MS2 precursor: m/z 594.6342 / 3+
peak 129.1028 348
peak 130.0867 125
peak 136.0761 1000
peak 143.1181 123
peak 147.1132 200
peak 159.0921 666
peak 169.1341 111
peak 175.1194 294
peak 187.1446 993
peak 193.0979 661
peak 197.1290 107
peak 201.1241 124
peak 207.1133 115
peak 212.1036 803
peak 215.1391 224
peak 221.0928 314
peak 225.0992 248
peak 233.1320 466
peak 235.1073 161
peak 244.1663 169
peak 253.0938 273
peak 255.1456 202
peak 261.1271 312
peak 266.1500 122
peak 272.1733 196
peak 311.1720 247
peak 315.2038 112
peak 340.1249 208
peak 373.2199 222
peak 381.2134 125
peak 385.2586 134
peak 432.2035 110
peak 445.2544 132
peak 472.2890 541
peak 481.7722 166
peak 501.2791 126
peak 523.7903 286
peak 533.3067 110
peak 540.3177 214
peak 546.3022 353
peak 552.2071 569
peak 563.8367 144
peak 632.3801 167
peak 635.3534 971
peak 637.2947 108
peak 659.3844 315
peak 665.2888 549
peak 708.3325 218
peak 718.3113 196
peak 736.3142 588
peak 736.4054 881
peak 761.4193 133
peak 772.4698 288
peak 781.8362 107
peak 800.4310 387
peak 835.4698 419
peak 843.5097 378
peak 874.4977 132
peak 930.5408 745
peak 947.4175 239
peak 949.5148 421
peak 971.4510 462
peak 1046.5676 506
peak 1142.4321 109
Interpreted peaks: 136.0761: immonium Y, 635.3534: y5, 736.4054: y6, 212.1036: PN internal, 552.2071: b5, 665.2888: b6, 472.2890: y4, 1046.5676: y9, 949.5148: y8, 835.4698: y7, 175.1194: y1, 523.7903: y9++, 253.0938: b2, 225.0992: a2, 311.1720: PNV internal, 947.4175: b9, 340.1249: b3, 255.1456: y2-NH3, 272.1733: y2, 718.3113: b7-H2O, 385.2586: y3, 201.1241: VT internal, 637.2947: a6
What it could be: {"HDSPDLAPNVTYSLPR": "99%"}
Mods: none
Calculated mass: 1780.8744 Da
Cleavages seen: 13 of 15
Source protein: BUD13 homolog (BUD13, Q9BRD0)
Protein's organism: Homo sapiens
Residues the ladder does not order: H1-D2, P4-D5

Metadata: The material is from Homo sapiens. Sample conditions: treatment: SP1 motif DNA; method: label-free; digestion: trypsin and LysC. The digestion used trypsin. Fragmentation was done with HCD.